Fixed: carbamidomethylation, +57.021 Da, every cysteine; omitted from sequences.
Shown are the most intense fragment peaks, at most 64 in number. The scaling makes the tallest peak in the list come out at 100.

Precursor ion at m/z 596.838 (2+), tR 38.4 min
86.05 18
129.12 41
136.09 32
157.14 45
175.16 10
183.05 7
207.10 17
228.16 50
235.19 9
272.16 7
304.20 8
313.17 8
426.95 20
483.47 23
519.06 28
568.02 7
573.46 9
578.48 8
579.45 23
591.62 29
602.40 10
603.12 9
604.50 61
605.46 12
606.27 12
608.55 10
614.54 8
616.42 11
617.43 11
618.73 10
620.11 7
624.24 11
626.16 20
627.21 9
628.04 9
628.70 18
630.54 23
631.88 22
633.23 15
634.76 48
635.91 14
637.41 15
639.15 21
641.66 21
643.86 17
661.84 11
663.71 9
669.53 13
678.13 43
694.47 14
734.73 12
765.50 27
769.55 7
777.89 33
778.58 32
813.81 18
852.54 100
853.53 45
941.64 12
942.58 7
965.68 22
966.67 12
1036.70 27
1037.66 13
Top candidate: GVAISADYLKR
Probability: 0.99
Mods: none
Formula: C53H89N15O16
Share of listed intensity explained: 44%
Bond coverage: 7 of 10
From protein: Uncharacterized protein (TGME49_225690, S8G5U5)
Residues: 301-311
Taxon: Toxoplasma gondii
Measured neutral mass: 1191.661 Da
Assignments: 86.05: Imm-L/I, 129.12: a2, 136.09: Imm-Y, 157.14: b2, 175.16: y1, 228.16: b3, 313.17: a4, 426.95: y7(2+), 483.47: y8(2+), 519.06: y9(2+), 579.45: y4, 614.54: b7, 694.47: y5, 765.50: y6, 852.54: y7, 853.53: y7+i, 965.68: y8, 966.67: y8+i, 1036.70: y9, 1037.66: y9+i

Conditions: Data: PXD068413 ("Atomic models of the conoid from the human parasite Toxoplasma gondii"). The biological source of the sample is Toxoplasma gondii. The enzyme used for digestion was trypsin. Data acquired on Orbitrap Eclipse. Fragments were measured at unit resolution, so match them within 0.5 m/z.